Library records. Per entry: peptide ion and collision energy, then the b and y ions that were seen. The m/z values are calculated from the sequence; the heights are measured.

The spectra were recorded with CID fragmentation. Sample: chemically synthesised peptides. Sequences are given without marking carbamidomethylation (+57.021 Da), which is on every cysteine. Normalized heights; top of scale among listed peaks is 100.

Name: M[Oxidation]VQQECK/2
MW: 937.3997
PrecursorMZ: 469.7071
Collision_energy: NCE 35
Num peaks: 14
147.113 7 y1
247.111 21 b2
282.626 1 y4²⁺
307.143 41 y2
346.655 20 y5²⁺
375.170 33 b3
396.189 4 y6²⁺
436.186 17 y3
503.228 9 b4
564.245 43 y4
632.271 21 b5
692.303 100 y5
791.372 4 y6
792.302 11 b6

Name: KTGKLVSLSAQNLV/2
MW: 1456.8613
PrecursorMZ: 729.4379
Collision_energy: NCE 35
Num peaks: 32
230.150 1 b2
231.170 1 y2
287.171 2 b3
345.213 2 y3
414.271 1 b8²⁺
415.266 6 b4
473.272 3 y4
493.306 2 b10²⁺
528.350 8 b5
544.309 3 y5
557.335 7 b11²⁺
586.356 3 y11²⁺
614.356 24 b12²⁺
614.867 11 y12²⁺
627.419 43 b6
631.341 7 y6
665.390 6 y13²⁺
670.898 100 b13²⁺
714.451 15 b7
744.425 2 y7
827.535 35 b8
831.457 12 y8
914.567 13 b9
930.525 4 y9
985.604 11 b10
1043.609 2 y10
1113.663 15 b11
1171.704 1 y11
1227.706 3 b12
1228.726 6 y12
1329.774 5 y13
1340.790 1 b13

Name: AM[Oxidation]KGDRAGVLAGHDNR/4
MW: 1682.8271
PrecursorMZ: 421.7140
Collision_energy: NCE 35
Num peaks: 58
145.085 1 y2²⁺
174.091 1 b3²⁺
175.119 4 y1
181.087 1 y4³⁺
200.095 1 y5³⁺
219.080 3 b2
249.459 1 b7³⁺
260.115 1 b5²⁺
261.468 1 y7³⁺
268.466 1 b8³⁺
271.128 14 y4²⁺
289.162 28 y2
299.638 7 y5²⁺
313.498 1 y9³⁺
335.157 5 y6²⁺
337.177 1 y10³⁺
338.166 2 b6²⁺
339.183 1 b10³⁺
347.175 3 b3
373.684 2 b7²⁺
381.869 3 b12³⁺
391.699 3 y7²⁺
404.189 31 y3
404.196 31 b4
427.553 7 y12³⁺
427.556 7 b13³⁺
441.233 2 y8²⁺
446.560 46 y13³⁺
451.729 4 b9²⁺
465.898 41 b14³⁺
469.744 3 y9²⁺
489.259 100 y14³⁺
503.912 3 b15³⁺
505.262 4 y10²⁺
508.271 9 b10²⁺
519.223 4 b5
538.271 6 y15³⁺
541.248 6 y4
543.790 7 b11²⁺
572.301 13 b12²⁺
583.313 1 y11²⁺
598.269 9 y5
640.826 1 y12²⁺
640.830 1 b13²⁺
669.306 10 y6
669.337 10 y13²⁺
675.324 1 b6
698.344 1 b14²⁺
733.385 1 y14²⁺
746.361 1 b7
755.365 1 b15²⁺
782.390 1 y7
803.383 1 b8
881.459 1 y8
902.451 1 b9
938.480 1 y9
1009.517 1 y10
1015.535 1 b10

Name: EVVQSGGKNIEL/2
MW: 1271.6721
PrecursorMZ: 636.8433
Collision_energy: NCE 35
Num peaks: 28
229.118 6 b2
261.145 14 y2
328.187 5 b3
337.198 1 y6²⁺
374.229 1 y3
409.224 1 y8²⁺
450.233 2 b9²⁺
456.245 9 b4
473.254 4 y9²⁺
488.271 4 y4
506.775 22 b10²⁺
522.788 18 y10²⁺
543.277 10 b5
571.296 100 b11²⁺
572.322 3 y11²⁺
600.299 5 b6
616.366 3 y5
657.320 2 b7
673.388 6 y6
730.409 17 y7
785.415 4 b8
817.441 24 y8
899.458 4 b9
945.500 11 y9
1012.542 61 b10
1044.568 6 y10
1141.585 6 b11
1143.637 1 y11

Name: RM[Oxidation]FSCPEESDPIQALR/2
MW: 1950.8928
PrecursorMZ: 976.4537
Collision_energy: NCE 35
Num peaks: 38
288.203 1 y2
359.240 1 y3
450.251 1 y8²⁺
451.212 1 b3
487.299 2 y4
527.210 1 b8²⁺
538.244 1 b4
579.293 1 y10²⁺
600.383 2 y5
627.820 1 y11²⁺
628.240 3 b10²⁺
676.766 2 b11²⁺
697.436 100 y6
698.275 12 b5
707.835 1 y12²⁺
733.308 3 b12²⁺
751.351 1 y13²⁺
795.328 6 b6
797.337 2 b13²⁺
812.462 6 y7
832.856 3 b14²⁺
889.398 7 b15²⁺
899.495 9 y8
924.370 5 b7
1028.537 5 y9
1053.413 5 b8
1140.445 2 b9
1157.580 1 y10
1254.632 2 y11
1255.472 60 b10
1414.663 1 y12
1465.609 1 b12
1501.695 1 y13
1593.667 1 b13
1648.764 1 y14
1664.704 1 b14
1777.788 3 b15
1795.799 2 y15

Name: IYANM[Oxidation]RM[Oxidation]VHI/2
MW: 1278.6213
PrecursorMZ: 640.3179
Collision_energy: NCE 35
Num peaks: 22
269.161 13 y2
277.155 4 b2
336.187 1 y5²⁺
348.192 2 b3
368.229 2 y3
409.704 1 y6²⁺
456.707 1 b7²⁺
462.235 2 b4
466.726 5 y7²⁺
502.244 13 y8²⁺
515.265 3 y4
574.771 100 b9²⁺
583.776 62 y9²⁺
671.366 3 y5
765.371 2 b6
818.401 2 y6
912.407 4 b7
932.444 5 y7
1003.481 4 y8
1011.475 24 b8
1148.534 1 b9
1166.545 1 y9

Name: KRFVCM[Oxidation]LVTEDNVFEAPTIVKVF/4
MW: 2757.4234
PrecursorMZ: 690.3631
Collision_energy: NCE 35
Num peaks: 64
197.128 1 y3²⁺
231.128 1 b5³⁺
265.155 7 y2
266.174 2 b4²⁺
280.140 2 b6³⁺
285.203 1 b2
303.205 4 y5²⁺
346.189 1 b5²⁺
353.729 1 y6²⁺
384.540 1 b9³⁺
393.250 26 y3
402.255 1 y7²⁺
427.555 2 b10³⁺
432.272 2 b3
437.773 5 y8²⁺
476.249 3 b7²⁺
492.318 18 y4
502.295 5 y9²⁺
531.340 4 b4
536.934 16 b13³⁺
575.829 16 y10²⁺
576.307 16 b9²⁺
585.957 21 b14³⁺
605.402 13 y5
625.363 10 y11²⁺
628.971 64 b15³⁺
640.828 14 b10²⁺
652.650 52 b16³⁺
682.385 8 y12²⁺
691.371 1 b5
698.342 4 b11²⁺
706.450 7 y6
718.683 11 b18³⁺
739.898 6 y13²⁺
755.363 37 b12²⁺
756.378 19 b19³⁺
803.503 79 y7
804.419 100 y14²⁺
804.897 100 b13²⁺
832.099 69 b21³⁺
838.406 5 b6
874.540 13 y8
877.450 7 y22³⁺
878.431 36 b14²⁺
904.477 8 y16²⁺
942.953 95 b15²⁺
951.490 4 b7
978.471 93 b16²⁺
1003.582 8 y9
1034.537 1 y18²⁺
1050.559 2 b8
1077.522 8 b18²⁺
1114.552 2 y19²⁺
1134.064 23 b19²⁺
1150.651 4 y10
1151.606 4 b9
1183.598 30 b20²⁺
1237.621 1 y21²⁺
1247.645 2 b21²⁺
1249.719 1 y11
1280.649 1 b10
1297.179 1 b22²⁺
1315.672 1 y22²⁺
1608.787 1 b13

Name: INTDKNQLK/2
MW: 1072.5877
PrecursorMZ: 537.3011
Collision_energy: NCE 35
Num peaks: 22
228.134 13 b2
260.197 6 y2
286.656 1 b5²⁺
315.700 1 y5²⁺
329.182 4 b3
343.677 2 b6²⁺
373.214 2 y6²⁺
388.255 3 y3
407.706 6 b7²⁺
423.738 26 y7²⁺
444.209 11 b4
464.248 4 b8²⁺
480.759 62 y8²⁺
502.298 37 y4
572.304 8 b5
630.393 100 y5
686.347 3 b6
745.420 14 y6
814.405 10 b7
846.468 43 y7
927.489 25 b8
960.511 4 y8

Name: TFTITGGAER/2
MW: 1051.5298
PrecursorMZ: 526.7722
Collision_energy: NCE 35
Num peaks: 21
175.119 1 y1
245.124 1 y5²⁺
249.123 28 b2
304.162 6 y2
350.171 13 b3
352.190 1 y7²⁺
375.199 3 y3
402.714 8 y8²⁺
432.220 13 y4
463.255 11 b4
476.248 2 y9²⁺
489.242 48 y5
564.303 13 b5
590.289 62 y6
621.324 4 b6
678.346 1 b7
703.373 27 y7
749.383 16 b8
804.421 100 y8
878.425 2 b9
951.489 1 y9

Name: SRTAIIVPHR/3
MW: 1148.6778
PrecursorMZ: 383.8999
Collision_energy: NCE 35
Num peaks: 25
156.593 1 y2²⁺
173.098 1 b3²⁺
175.119 2 y1
205.119 22 y3²⁺
208.616 1 b4²⁺
244.140 1 b2
254.653 6 y4²⁺
265.158 1 b5²⁺
311.195 2 y5²⁺
312.178 5 y2
321.700 14 b6²⁺
345.188 1 b3
367.737 1 y6²⁺
371.235 20 b7²⁺
403.256 1 y7²⁺
409.231 100 y3
416.225 2 b4
419.761 1 b8²⁺
488.290 1 b9²⁺
508.299 11 y4
529.309 17 b5
621.383 2 y5
642.393 41 b6
734.467 1 y6
741.462 7 b7